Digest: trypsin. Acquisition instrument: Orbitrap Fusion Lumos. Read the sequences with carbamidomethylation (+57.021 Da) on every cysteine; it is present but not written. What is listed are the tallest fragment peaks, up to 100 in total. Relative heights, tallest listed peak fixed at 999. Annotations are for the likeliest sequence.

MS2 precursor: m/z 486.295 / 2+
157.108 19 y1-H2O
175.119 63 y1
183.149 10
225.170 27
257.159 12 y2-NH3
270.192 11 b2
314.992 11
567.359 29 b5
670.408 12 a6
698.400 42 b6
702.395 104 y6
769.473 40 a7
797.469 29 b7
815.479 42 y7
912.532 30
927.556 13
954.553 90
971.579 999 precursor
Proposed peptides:
  RLPTVMVR [99%]
Modifications: none
Chemical formula: C42H78N14O10S
Calculated mass: 970.5746 Da
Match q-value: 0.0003
Neutral mass: 970.575 Da
Stretches of unproven order: P3-V5